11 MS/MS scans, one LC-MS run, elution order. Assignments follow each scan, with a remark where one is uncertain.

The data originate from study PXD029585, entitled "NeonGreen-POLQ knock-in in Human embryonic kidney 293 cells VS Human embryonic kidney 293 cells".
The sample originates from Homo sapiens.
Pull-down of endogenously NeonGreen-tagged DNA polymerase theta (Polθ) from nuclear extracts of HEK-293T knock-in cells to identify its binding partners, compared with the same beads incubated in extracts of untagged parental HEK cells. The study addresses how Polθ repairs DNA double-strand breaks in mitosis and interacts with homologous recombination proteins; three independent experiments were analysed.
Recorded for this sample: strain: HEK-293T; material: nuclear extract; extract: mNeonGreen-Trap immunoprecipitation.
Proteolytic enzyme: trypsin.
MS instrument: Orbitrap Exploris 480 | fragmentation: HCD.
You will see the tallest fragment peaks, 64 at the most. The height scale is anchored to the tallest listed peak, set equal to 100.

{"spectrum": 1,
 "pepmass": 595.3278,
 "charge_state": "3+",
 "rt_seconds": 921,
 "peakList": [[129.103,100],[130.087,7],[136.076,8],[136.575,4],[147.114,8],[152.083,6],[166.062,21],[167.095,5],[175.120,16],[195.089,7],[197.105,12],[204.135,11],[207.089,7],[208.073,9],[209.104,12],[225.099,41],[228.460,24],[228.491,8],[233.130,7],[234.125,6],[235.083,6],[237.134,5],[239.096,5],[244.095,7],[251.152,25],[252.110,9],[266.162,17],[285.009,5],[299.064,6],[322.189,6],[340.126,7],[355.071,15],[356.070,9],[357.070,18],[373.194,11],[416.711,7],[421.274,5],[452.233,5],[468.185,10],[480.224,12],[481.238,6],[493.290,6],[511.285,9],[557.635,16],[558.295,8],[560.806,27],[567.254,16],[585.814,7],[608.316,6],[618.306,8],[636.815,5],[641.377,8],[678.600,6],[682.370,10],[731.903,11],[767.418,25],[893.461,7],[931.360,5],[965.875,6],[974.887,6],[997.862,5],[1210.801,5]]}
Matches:
1. IHAVKDHGLQAPRADR | strong
Mods: none
Explained intensity: 19%
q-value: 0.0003
Peak annotations: 175.120 is y1, 251.152 is b2, 322.189 is b3, 557.635 is y15^3+, 560.806 is y10^2+, 682.370 is y12^2+, 731.903 is y13^2+, 767.418 is y14^2+

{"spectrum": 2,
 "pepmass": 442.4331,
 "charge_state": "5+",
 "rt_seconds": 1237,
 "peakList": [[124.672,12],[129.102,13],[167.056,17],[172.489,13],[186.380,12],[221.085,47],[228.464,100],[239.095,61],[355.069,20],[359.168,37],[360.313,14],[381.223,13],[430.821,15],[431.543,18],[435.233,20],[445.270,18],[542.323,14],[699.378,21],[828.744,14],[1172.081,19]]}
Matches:
1. RSDLTTHQQDHLGKRPYR | weak
Peak annotations: 359.168 is b3, 435.233 is y3, 445.270 is y7^2+, 699.378 is y11^2+

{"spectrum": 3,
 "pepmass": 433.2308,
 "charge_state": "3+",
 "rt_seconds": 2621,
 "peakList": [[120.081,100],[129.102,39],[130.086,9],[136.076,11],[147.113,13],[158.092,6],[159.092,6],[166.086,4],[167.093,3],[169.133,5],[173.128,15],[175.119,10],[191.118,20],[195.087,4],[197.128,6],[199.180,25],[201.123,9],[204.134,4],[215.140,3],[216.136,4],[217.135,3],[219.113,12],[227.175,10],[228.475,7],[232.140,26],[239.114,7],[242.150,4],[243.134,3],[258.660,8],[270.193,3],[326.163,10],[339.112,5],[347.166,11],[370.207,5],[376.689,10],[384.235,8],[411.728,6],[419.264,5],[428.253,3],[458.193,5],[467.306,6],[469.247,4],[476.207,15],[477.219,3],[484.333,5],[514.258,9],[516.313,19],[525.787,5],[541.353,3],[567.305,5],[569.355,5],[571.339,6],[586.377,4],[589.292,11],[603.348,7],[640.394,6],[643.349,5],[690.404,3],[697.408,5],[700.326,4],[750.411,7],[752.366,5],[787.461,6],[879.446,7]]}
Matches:
1. FASLEFSPGSKK | very strong
Mods: none
Explained intensity: 43%
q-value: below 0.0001
Peak annotations: 120.081 is Imm-F, 129.102 is y1-18, 130.086 is y1-17, 147.113 is y1, 191.118 is a2, 219.113 is b2, 258.660 is y5^2+, 370.207 is int. PGSK, 419.264 is y4, 516.313 is y5, 567.305 is y11-17^2+, 603.348 is y6, 750.411 is y7, 879.446 is y8

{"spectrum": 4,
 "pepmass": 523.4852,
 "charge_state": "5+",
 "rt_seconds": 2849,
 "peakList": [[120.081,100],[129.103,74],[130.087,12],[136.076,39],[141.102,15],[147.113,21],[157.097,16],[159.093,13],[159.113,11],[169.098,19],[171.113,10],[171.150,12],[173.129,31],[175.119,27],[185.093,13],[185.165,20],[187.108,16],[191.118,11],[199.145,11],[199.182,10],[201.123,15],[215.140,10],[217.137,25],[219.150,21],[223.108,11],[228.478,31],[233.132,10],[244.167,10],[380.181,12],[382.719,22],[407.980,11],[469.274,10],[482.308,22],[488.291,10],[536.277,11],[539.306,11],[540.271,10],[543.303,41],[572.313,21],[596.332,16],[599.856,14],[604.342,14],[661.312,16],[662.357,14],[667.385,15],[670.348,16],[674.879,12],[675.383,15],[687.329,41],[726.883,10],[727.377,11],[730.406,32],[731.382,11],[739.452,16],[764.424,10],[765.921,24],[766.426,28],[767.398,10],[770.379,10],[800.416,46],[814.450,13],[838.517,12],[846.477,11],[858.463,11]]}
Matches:
1. KGEVASDLVSPANQELHVEKPLPR | strong
Mods: none
Explained intensity: 27%
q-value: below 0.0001
Peak annotations: 169.098 is b2-17, 175.119 is y1, 482.308 is y4, 488.291 is y8^2+, 543.303 is y14^3+, 687.329 is b7, 730.406 is y12^2+, 739.452 is y6, 765.921 is y13^2+, 766.426 is y13^2+ M+1, 800.416 is b8, 814.450 is y14^2+, 838.517 is y7

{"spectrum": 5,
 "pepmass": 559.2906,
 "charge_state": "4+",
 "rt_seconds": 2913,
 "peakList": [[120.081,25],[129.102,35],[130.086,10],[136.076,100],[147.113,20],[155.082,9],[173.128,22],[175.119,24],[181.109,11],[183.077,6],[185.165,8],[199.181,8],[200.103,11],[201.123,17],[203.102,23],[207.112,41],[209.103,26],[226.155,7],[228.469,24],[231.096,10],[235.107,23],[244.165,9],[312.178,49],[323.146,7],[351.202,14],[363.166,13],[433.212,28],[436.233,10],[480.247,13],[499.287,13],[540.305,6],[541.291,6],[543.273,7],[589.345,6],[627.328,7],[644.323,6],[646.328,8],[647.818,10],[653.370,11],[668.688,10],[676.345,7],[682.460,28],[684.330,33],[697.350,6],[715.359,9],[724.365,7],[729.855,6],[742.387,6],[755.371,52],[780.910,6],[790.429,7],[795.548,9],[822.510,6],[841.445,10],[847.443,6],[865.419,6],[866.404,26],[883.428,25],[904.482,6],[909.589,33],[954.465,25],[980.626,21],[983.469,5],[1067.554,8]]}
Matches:
1. TEALRQAAVGQGDFHLLDHR | strong
Mods: none
Explained intensity: 19%
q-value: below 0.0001
Peak annotations: 120.081 is Imm-F, 175.119 is y1, 203.102 is a2, 231.096 is b2, 312.178 is y2, 647.818 is y11^2+, 653.370 is y5, 668.688 is y18^3+, 697.350 is y12^2+, 724.365 is y13-17^2+, 790.429 is y6, 841.445 is b8, 904.482 is b17^2+
Likely interfering peptide: YAQAGFEGFK, charge 2, m/z 559.27; its peaks: 147.113 is y1, 235.107 is b2, 351.202 is y3, 363.166 is b3, 480.247 is y4, 684.330 is y6, 755.371 is y7, 883.428 is y8, 954.465 is y9

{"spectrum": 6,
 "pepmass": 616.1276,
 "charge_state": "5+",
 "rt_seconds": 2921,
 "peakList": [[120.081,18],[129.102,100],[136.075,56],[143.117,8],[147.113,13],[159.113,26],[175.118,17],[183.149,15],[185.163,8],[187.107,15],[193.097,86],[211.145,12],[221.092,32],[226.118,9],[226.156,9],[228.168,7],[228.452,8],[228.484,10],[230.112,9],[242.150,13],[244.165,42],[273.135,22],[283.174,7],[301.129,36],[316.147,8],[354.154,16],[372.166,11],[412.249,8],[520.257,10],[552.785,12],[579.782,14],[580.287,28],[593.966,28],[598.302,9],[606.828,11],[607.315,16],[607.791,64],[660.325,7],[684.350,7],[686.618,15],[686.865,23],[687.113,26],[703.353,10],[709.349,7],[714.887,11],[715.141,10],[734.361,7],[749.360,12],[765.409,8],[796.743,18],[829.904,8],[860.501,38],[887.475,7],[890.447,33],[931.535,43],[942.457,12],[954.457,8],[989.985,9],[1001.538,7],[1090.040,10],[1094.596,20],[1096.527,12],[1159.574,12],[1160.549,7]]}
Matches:
1. GYLGAVKPLAGAAGAPGKGSEKGPPNGMMPAPK | strong
Mods: none
Explained intensity: 43%
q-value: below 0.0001
Peak annotations: 129.102 is y1-18, 136.075 is Imm-Y, 147.113 is y1, 193.097 is a2, 221.092 is b2, 226.118 is int. GAP, 226.156 is y2-18, 242.150 is int. LGA, 244.165 is y2, 283.174 is int. PGK, 412.249 is y4, 520.257 is y10^2+, 593.966 is y18^3+, 660.325 is y21^3+, 749.360 is y15^2+, 796.743 is y26^3+, 890.447 is y18^2+, 942.457 is y9, 989.985 is y21^2+, 1096.527 is y11

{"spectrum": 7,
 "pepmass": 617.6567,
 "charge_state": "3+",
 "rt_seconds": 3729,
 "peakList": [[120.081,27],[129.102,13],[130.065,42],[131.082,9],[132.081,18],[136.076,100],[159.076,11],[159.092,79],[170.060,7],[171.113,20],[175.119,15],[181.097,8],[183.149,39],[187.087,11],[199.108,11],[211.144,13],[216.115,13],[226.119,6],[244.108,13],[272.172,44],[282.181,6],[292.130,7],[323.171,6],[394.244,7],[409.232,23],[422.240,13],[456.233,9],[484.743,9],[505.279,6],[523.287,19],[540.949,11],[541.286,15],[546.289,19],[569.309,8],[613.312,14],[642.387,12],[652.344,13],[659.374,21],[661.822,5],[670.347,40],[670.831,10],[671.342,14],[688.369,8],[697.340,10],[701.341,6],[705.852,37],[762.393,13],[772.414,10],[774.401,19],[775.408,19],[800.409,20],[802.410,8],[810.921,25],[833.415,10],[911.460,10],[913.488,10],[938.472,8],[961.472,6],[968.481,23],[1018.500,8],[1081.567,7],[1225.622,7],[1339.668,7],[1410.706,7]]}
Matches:
1. TMRQPSVIYSWIQNK | strong
Mods: none
Explained intensity: 28%
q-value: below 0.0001
Peak annotations: 129.102 is y1-18, 131.082 is y2^2+, 136.076 is Imm-Y, 159.092 is Imm-W, 671.342 is y5-17, 688.369 is y5, 701.341 is b6, 772.414 is a7, 775.408 is y6, 800.409 is b7, 913.488 is b8, 938.472 is y7

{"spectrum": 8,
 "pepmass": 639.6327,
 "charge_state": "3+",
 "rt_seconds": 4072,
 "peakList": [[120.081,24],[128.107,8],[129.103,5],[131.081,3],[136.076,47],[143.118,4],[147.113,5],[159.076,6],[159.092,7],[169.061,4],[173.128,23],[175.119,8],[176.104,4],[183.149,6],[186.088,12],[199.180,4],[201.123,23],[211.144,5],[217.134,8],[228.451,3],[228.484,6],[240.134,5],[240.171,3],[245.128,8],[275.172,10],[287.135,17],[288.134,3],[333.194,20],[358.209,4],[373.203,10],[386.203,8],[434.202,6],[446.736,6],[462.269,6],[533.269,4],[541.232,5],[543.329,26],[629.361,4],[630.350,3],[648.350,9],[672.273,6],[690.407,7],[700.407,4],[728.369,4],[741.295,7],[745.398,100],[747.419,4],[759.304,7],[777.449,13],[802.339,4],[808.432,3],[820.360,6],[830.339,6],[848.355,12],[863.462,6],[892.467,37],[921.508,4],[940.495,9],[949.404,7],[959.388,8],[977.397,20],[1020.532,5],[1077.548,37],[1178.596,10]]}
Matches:
1. ETDRGMSAEYSFPIWK | strong
Mods: none
Explained intensity: 32%
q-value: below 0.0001
Peak annotations: 120.081 is Imm-F, 129.103 is y1-18, 136.076 is Imm-Y, 147.113 is y1, 159.092 is Imm-W, 333.194 is y2, 358.209 is int. FPI, 541.232 is b5-18, 543.329 is y4, 672.273 is b6-18, 759.304 is b7-18, 820.360 is a8, 830.339 is b8-18, 848.355 is b8, 940.495 is y7, 949.404 is a9, 959.388 is b9-18, 977.397 is b9
Likely interfering peptide: VTGQFPWSSLR, charge 2, m/z 639.34; its peaks: 175.119 is y1, 201.123 is b2, 386.203 is b4, 462.269 is y4, 533.269 is b5, 648.350 is y5, 745.398 is y6, 892.467 is y7, 1020.532 is y8, 1077.548 is y9, 1178.596 is y10

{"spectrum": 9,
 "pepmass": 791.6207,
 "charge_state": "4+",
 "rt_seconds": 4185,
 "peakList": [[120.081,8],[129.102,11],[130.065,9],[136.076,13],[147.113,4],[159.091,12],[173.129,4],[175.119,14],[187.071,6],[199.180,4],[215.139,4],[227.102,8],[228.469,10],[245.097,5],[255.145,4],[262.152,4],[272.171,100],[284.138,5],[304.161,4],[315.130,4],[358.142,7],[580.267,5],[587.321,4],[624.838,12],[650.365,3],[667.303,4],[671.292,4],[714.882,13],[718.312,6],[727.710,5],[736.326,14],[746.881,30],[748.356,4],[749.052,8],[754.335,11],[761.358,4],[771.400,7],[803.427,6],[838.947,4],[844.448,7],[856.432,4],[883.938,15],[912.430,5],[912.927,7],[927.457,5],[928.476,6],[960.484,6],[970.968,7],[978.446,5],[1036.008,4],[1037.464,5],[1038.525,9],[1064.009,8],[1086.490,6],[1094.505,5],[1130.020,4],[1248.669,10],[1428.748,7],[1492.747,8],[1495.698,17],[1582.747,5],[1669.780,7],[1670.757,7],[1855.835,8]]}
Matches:
1. EAEHLSSPWGESSPEELRFGSLTYSDPR | strong
Mods: none
Explained intensity: 45%
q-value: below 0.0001
Peak annotations: 120.081 is Imm-F, 136.076 is Imm-Y, 159.091 is Imm-W, 175.119 is y1, 187.071 is int. GE, 215.139 is int. LT, 227.102 is int. PE, 255.145 is y2-17, 272.171 is y2, 284.138 is int. PW, 580.267 is b5, 667.303 is b6, 736.326 is b7-18, 754.335 is b7, 883.938 is y15^2+, 927.457 is y16^2+, 970.968 is y17^2+, 978.446 is y9-17, 1037.464 is b9, 1064.009 is y19^2+

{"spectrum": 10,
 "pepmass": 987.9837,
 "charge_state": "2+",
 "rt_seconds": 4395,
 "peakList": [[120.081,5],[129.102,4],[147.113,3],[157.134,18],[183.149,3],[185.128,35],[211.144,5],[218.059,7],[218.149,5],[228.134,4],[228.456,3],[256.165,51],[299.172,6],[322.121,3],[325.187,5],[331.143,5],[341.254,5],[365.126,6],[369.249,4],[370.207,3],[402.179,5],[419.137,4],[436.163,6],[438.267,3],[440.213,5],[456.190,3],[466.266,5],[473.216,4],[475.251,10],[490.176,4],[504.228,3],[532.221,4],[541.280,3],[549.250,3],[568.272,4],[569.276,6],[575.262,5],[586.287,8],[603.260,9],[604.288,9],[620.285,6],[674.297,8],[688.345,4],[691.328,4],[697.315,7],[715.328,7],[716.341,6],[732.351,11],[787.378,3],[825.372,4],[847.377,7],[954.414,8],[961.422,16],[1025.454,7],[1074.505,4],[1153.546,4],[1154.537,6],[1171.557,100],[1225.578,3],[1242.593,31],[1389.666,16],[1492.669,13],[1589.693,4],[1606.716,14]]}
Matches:
1. ALALNCFAPINDQEGAEAK | very strong
Mods: none
Explained intensity: 84%
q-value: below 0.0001
Peak annotations: 120.081 is Imm-F, 129.102 is y1-18, 147.113 is y1, 157.134 is a2, 183.149 is int. PI-28, 185.128 is b2, 211.144 is int. PI, 218.059 is int. NC, 218.149 is y2, 228.134 is int. LN, 256.165 is b3, 299.172 is int. ALN, 322.121 is int. CFA, 325.187 is int. PIN, 331.143 is int. LNC, 341.254 is a4, 365.126 is int. NCF, 369.249 is b4, 402.179 is int. ALNC, 436.163 is int. NCFA, 440.213 is int. PIND, 466.266 is b5-17, 475.251 is y5, 568.272 is int. PINDQ, 569.276 is b6-17, 586.287 is y11^2+, 604.288 is y6, 697.315 is int. PINDQE, 715.328 is y7-17, 716.341 is b7-17, 732.351 is y7, 787.378 is b8-17, 847.377 is y8, 961.422 is y9, 1074.505 is y10, 1153.546 is y11-18, 1154.537 is y11-17, 1171.557 is y11, 1225.578 is y12-17, 1242.593 is y12, 1389.666 is y13, 1492.669 is y14, 1589.693 is y15-17, 1606.716 is y15

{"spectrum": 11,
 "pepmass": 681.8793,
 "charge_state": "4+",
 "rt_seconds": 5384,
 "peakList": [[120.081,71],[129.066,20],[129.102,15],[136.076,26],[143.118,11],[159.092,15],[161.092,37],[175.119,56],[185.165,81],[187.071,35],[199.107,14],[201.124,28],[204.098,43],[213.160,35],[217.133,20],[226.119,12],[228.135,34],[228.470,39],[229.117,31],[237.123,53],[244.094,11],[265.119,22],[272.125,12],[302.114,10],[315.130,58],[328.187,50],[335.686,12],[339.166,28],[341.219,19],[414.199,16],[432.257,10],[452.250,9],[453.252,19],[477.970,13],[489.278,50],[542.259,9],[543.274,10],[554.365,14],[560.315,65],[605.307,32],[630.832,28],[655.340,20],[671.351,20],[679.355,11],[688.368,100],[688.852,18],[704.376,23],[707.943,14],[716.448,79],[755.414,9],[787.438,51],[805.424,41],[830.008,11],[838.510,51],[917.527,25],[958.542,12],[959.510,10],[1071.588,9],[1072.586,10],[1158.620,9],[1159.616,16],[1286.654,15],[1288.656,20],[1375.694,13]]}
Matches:
1. TYLDWLEQPFPGAVPSLRPLLRR | weak
Peak annotations: 120.081 is Imm-F, 136.076 is Imm-Y, 159.092 is Imm-W, 175.119 is y1, 226.119 is int. PGA, 228.135 is int. GAV, 237.123 is a2, 265.119 is b2, 477.970 is y13^3+, 554.365 is y9^2+, 707.943 is y13-17^2+, 716.448 is y13^2+, 838.510 is y15^2+, 958.542 is y17-17^2+